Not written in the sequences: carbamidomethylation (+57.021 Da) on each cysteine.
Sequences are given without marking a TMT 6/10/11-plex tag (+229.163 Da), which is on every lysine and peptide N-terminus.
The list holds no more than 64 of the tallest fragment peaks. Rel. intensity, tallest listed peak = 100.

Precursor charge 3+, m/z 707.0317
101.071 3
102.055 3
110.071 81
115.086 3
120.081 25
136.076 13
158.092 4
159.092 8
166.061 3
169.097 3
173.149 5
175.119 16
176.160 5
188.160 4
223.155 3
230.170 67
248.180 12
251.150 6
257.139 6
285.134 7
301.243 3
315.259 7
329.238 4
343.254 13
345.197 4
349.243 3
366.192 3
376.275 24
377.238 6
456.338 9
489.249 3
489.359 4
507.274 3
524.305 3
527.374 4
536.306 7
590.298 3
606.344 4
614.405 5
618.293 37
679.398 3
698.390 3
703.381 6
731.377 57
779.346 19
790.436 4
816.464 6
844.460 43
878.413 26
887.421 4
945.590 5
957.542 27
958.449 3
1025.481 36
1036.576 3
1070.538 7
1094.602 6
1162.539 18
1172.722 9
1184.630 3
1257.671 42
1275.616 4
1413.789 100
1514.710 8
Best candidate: DGSELILHFVTQCNTR
Confidence: 99%
Molecular formula: C88[13C]4H148N25[15N]O29S
Theoretical neutral mass: 2118.0731 Da
Precursor error: +0.1 ppm
Matched intensity: 59%
Bonds covered: 10 of 15
Taxon: Homo sapiens
Observed mass: 2118.073 Da
Order not fixed by the main ion series: G2-S3, T11-T15
Annotated peaks:
101.071 3 imm Q
102.055 3 imm E
110.071 81 imm H
115.086 3 n/a
120.081 25 imm F
136.076 13 n/a
158.092 4 y1-NH3
159.092 8 n/a
166.061 3 n/a
169.097 3 n/a
173.149 5 n/a
175.119 16 y1
176.160 5 n/a
188.160 4 n/a
223.155 3 internal LH-CO
230.170 67 cleaved tag
248.180 12 n/a
251.150 6 internal LH
257.139 6 internal HF-CO
285.134 7 internal HF
301.243 3 n/a
315.259 7 n/a
329.238 4 n/a
343.254 13 n/a
345.197 4 b1
349.243 3 n/a
366.192 3 n/a
376.275 24 n/a
377.238 6 n/a
456.338 9 n/a
489.249 3 b3
489.359 4 n/a
507.274 3 n/a
524.305 3 n/a
527.374 4 n/a
536.306 7 n/a
590.298 3 a4
606.344 4 n/a
614.405 5 n/a
618.293 37 b4
679.398 3 n/a
698.390 3 n/a
703.381 6 a5
731.377 57 b5
779.346 19 y6
790.436 4 n/a
816.464 6 a6
844.460 43 b6
878.413 26 y7
887.421 4 n/a
945.590 5 n/a
957.542 27 b7
958.449 3 n/a
1025.481 36 y8
1036.576 3 n/a
1070.538 7 n/a
1094.602 6 b8
1162.539 18 y9
1172.722 9 n/a
1184.630 3 n/a
1257.671 42 n/a
1275.616 4 y10
1413.789 100 n/a
1514.710 8 n/a

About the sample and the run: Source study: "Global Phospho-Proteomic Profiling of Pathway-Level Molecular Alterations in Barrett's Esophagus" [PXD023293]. Organism(s): Homo sapiens. Experimental condition: material: esophageal biopsy; multiplexed: Barrett's esophagus, paired adjacent normal and non-Barrett's control biopsies. Proteins were subjected to digestion with trypsin. Analysis was carried out on Q Exactive HF-X. The software merged each recognised isotope cluster into one peak at charge 1.